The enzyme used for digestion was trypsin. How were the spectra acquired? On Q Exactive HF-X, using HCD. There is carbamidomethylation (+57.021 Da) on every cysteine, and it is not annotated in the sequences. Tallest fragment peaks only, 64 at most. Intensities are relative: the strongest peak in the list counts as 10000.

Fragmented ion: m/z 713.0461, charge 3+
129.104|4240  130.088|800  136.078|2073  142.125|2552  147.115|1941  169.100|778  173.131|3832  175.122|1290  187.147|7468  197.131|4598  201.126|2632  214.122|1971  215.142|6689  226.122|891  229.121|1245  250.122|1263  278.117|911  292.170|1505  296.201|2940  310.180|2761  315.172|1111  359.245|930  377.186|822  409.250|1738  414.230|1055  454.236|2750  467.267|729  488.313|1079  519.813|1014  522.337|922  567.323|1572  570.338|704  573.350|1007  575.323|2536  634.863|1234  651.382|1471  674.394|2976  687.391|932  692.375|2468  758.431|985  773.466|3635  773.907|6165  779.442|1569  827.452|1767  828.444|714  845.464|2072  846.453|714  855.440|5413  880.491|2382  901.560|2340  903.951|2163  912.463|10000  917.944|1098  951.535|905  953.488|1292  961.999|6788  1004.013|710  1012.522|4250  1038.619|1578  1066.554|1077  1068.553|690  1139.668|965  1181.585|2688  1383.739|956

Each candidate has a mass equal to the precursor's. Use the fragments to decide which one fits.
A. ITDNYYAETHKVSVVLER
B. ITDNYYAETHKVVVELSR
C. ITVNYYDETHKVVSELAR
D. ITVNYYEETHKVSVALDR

ITVNYYDETHKVVSELAR, choice C. Count of matched b and y ions: 4 for A, 4 for B, 19 for C and 9 for D.

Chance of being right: 99%
Peak identities: 136.078 = immonium Y, 173.131 = internal TV-CO, 175.122 = y1, 187.147 = a2, 197.131 = b2-H2O, 201.126 = internal TV, 214.122 = internal VN, 215.142 = b2, 250.122 = internal NY-CO, 278.117 = internal NY, 296.201 = b3-H2O, 315.172 = internal TVN, 359.245 = y3, 377.186 = internal VNY, 519.813 = y9 2+, 570.338 = y10 2+, 575.323 = y5, 634.863 = y11 2+, 674.394 = y6, 692.375 = y12 2+, 773.466 = y7, 773.907 = y13 2+, 855.440 = y14 2+, 901.560 = y8, 903.951 = y15-NH3 2+, 912.463 = y15 2+, 953.488 = y16-NH3 2+, 961.999 = y16 2+, 1004.013 = y17-NH3 2+, 1012.522 = y17 2+, 1038.619 = y9, 1139.668 = y10, 1383.739 = y12
Probably co-isolated: KYPALNASIDDATQEIVYK, charge 3, m/z 713.71; its peaks: 147.115 = y1, 292.170 = b2, 310.180 = y2, 409.250 = y3, 522.337 = y4, 573.350 = b5, 651.382 = y5, 687.391 = b6, 758.431 = b7, 779.442 = y6, 845.464 = b8, 880.491 = y7, 1066.554 = y9, 1181.585 = y10